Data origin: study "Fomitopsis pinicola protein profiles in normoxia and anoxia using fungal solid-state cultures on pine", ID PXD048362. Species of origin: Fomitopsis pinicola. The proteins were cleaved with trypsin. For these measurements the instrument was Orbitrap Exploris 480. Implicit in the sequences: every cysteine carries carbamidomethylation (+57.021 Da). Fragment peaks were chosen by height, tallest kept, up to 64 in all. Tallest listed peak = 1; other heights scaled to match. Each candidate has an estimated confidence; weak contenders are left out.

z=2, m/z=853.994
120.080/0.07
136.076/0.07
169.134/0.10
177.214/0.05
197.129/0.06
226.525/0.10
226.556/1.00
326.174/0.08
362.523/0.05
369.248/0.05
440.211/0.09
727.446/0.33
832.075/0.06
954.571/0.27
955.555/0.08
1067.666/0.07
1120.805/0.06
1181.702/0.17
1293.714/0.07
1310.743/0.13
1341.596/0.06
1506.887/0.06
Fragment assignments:
internal PVE: 326.174
internal AALL: 369.248
internal PVEN: 440.211
y7: 727.446
y9: 954.571
y10: 1067.666
y11: 1181.702
y12-NH3: 1293.714
y12: 1310.743
Match: LSPVENINLPAALLSR
Conf.: 90%
Mods: none
Formula: C76H131N21O23
Monoisotopic mass: 1705.9727 Da
Intensity explained: 41%
Bond coverage: 5 of 15
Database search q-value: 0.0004
Neutral mass: 1705.973 Da